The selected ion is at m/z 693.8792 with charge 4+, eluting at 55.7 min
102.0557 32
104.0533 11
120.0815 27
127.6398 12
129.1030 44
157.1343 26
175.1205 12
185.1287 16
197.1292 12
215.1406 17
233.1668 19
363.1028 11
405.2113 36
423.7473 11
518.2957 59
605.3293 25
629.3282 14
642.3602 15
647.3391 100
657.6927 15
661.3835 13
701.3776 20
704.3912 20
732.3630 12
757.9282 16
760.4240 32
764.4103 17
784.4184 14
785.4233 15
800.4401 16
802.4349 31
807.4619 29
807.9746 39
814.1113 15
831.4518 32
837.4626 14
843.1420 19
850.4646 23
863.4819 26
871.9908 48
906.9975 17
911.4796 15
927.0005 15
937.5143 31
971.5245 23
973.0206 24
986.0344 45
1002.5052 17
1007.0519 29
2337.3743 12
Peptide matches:
1. ALKTATDTPMEVARTLLEALEITER, probability 99%
Molecular formula: C119H206N32O41S
Calculated mass: 2771.4739 Da
Bond coverage: 15 of 24
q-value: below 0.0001
Protein match: Formiminotetrahydrofolate cyclodeaminase (SAMN02745219_02209, A0A1M6I5P9)
Stretches of unproven order: A1-L2, K3-D7, A13-L16, T23-E24
Fragment ions:
y1 175.12
y3 405.21
y4 518.30
y5 647.34
y6 760.42
y7 831.45
y13^2 757.93
y14^2 807.46
y15^2 871.99
y16^2 937.51
y17^2 986.03
y17^3 657.69
b2 185.13
b7 701.38
b8 802.43
b16^2 850.46
b17^2 907.00
b18^2 971.52
b19^2 1007.05
y5-H2O 629.33
y15-NH3^2 863.48
b8-H2O 784.42
a2 157.13
int(TL-H2O) 197.13
int(TL) 215.14
imm(E) 102.06
imm(M) 104.05

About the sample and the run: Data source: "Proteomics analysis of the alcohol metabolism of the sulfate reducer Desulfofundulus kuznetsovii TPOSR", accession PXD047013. This one is from Desulfofundulus sp. TPOSR. Protease: trypsin. MS/MS on Orbitrap Exploris 480, fragmentation by HCD.